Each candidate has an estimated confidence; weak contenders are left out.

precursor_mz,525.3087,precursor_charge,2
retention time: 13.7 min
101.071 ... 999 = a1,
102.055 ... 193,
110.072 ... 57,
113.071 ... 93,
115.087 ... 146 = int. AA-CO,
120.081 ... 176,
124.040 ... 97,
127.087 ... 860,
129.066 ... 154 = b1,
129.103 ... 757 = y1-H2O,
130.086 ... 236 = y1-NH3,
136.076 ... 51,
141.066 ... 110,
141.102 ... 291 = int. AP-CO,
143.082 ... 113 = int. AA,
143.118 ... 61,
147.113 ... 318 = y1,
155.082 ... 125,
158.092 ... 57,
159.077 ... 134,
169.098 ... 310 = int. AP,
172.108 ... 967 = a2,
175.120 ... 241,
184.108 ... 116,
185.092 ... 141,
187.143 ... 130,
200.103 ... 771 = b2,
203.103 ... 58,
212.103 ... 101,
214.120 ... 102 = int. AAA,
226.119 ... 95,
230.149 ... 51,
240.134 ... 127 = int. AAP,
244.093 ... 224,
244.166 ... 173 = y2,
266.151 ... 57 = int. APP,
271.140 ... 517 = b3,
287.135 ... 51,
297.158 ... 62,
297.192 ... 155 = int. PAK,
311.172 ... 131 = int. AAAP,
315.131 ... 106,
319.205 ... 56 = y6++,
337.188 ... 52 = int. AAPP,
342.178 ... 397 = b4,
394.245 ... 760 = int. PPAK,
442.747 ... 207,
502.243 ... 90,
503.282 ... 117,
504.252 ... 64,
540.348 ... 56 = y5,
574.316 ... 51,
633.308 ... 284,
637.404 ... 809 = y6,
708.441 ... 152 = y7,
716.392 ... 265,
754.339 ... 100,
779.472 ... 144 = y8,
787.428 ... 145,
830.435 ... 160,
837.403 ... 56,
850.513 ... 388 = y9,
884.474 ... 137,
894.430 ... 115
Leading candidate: [Carbamidomethyl]-AAAAAPPAKPK (prob. 0.85)
Elemental formula: C47H80N14O13 | Monoisotopic mass: 1048.6029 Da | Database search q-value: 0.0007 | Protein's organism: Chlorella vulgaris | Order taken from the database: P7-K9

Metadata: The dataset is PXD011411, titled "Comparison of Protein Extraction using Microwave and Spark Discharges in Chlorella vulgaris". The material is from Chlorella vulgaris. The peptides result from digestion with trypsin. The instrument in this experiment was Q Exactive; ions were fragmented by HCD.